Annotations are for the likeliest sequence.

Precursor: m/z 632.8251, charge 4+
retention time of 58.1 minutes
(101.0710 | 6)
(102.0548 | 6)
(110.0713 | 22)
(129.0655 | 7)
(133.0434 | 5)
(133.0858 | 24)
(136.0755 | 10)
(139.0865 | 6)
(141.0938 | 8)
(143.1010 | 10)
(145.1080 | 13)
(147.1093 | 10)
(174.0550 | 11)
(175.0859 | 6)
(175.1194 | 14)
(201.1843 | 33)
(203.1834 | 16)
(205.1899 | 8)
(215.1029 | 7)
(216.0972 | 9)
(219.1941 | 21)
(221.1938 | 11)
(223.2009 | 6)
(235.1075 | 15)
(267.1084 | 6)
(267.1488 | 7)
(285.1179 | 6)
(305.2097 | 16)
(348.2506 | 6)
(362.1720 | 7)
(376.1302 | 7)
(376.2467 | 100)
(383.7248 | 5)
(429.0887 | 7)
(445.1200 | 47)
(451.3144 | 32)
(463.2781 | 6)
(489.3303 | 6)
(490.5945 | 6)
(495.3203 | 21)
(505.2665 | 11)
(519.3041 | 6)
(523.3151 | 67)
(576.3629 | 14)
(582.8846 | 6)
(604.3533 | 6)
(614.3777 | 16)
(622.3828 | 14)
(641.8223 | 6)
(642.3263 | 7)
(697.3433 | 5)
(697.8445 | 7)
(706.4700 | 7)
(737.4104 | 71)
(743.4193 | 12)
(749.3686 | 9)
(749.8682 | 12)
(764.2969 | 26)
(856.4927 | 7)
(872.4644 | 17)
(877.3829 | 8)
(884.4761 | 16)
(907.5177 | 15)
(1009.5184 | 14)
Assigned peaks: 451.3144 is y1+ +K[iTRAQ8plex] | 614.3777 is y2+ +Y | 743.4193 is y3+ +E | 872.4644 is y4+ +E | 1009.5184 is y5+ +H | 505.2665 is y5++ | 641.8223 is y7++ +C[Carbamidomethyl]L | 749.3686 is y9++ +SQ | 376.2467 is b1+ +[iTRAQ8plex]-A | 523.3151 is b2+ +F | 622.3828 is b3+ +V | 737.4104 is b4+ +D | 884.4761 is b5+ +F | 697.3433 is y8-NH3++ | 348.2506 is a1+ | 495.3203 is a2+ | 856.4927 is a5+ | 215.1029 is int(VD) | 216.0972 is int(SQ) | 235.1075 is int(FS) | 267.1084 is int(HE) | 362.1720 is int(FVD) | 376.1302 is int(SQC[Carbamidomethyl]) | 101.0710 is imm. Q | 102.0548 is imm. E | 110.0713 is imm. H | 133.0434 is imm. C(cam) | 136.0755 is imm. Y | 305.2097 is intact tag | 642.3263 is y7++ isotope | 697.8445 is y8-NH3++ isotope | 749.8682 is y9++ isotope
Candidate sequences:
  [iTRAQ8plex]-AFVDFFSQC[Carbamidomethyl]LHEEYK[iTRAQ8plex]: 0.99
Calculated mass: 2527.2667 Da; Mass error: +1.8 ppm; Protein match: Very-long-chain 3-oxoacyl-CoA reductase (Hsd17b12, Q6P7R8); Protein positions: 207-221; Observed mass: 2527.271 Da

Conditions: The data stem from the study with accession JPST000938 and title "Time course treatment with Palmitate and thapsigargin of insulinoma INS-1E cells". The specimen is from Rattus rattus. Conditions of this sample: material: INS-1E insulinoma cells; strain: INS-1E. Digest: trypsin. Instrument used: LTQ Orbitrap Velos. Fragmentation used: HCD.